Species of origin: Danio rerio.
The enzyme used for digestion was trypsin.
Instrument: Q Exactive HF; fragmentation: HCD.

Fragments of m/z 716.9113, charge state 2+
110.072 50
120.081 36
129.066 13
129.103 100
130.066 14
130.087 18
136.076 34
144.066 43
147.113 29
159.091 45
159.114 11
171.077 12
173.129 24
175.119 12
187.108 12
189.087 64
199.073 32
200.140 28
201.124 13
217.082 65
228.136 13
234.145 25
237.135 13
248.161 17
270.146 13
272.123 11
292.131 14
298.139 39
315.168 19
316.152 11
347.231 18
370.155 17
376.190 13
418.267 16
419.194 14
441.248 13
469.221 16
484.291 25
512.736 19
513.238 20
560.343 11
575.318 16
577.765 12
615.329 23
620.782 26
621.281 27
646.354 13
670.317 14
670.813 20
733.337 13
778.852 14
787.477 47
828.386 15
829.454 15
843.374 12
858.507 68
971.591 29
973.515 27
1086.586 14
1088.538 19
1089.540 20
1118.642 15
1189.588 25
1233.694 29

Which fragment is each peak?
147.113 [y1 +K], 234.145 [y2 +S], 347.231 [y3 +I], 418.267 [y4 +A], 560.343 [y6 +AA], 787.477 [y9 +GGI], 858.507 [y10 +A], 971.591 [y11 +L], 1233.694 [y13 +DF], 200.140 [b2 +AK], 315.168 [b3 +D], 575.318 [b5 +FL], 646.354 [b6 +A], 1086.586 [b12], 129.103 [y1-H2O], 130.087 [y1-NH3], 298.139 [b3-NH3], 228.136 [int GGI], 376.190 [int DFL], 120.081 [imm(F)]

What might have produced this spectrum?
AKDFLAGGIAAAISK, 0.99

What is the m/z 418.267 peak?
Peak m/z 418.267 -> y4: the last 4 residues (AISK), charge 1+.

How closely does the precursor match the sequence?
The calculated m/z equals 716.9116; accordingly, the error equals -0.4 ppm.